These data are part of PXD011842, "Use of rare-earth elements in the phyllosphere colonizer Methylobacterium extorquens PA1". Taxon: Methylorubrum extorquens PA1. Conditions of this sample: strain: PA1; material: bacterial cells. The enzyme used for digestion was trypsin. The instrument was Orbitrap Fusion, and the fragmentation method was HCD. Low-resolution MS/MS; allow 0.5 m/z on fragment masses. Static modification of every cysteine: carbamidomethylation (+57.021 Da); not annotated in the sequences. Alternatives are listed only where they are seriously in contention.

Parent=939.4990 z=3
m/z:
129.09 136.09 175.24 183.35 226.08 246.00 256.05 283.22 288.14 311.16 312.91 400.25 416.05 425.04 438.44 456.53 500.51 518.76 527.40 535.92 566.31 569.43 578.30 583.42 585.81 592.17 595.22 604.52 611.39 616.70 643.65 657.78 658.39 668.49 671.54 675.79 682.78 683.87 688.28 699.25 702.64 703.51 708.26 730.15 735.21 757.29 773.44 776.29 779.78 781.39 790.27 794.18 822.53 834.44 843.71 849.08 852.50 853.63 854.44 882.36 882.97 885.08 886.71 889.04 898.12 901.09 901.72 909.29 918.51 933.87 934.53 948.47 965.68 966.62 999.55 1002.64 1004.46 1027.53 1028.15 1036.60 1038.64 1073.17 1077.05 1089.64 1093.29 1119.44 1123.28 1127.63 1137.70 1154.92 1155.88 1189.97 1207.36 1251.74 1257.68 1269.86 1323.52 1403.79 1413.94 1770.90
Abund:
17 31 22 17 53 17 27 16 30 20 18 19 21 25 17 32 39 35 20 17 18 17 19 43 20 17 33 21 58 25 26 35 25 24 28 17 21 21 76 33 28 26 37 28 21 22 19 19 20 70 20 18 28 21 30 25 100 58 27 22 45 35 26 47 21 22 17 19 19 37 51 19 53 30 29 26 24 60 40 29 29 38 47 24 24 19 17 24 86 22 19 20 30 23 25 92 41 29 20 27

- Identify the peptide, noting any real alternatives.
  KPMVAFVDGTAASGAYITAIAADHIVAR
Posterior probability: 0.99

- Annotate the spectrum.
  y8: 852.50
y11: 1137.70
y7: 781.39
y8 isotope: 853.63
b2: 226.08
y9: 965.68
precursor-H2O^3: 933.87
y10^2: 518.76
b14-H2O^2: 657.78
y5: 595.22
imm. Y: 136.09
y9 isotope: 966.62
b15: 1403.79
y10: 1036.60
b15^2: 702.64
y18: 1770.90
b13-H2O: 1257.68
y1: 175.24
y8-H2O: 834.44
b5: 527.40
y13: 1413.94
b7: 773.44
y9-NH3: 948.47
y5-NH3: 578.30
y11^2: 569.43
y2: 246.00

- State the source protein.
  S49 family peptidase (BK022_08455, A0A1S1P7E6), residues 114 to 141 (not unique: other genes encoding it, 1).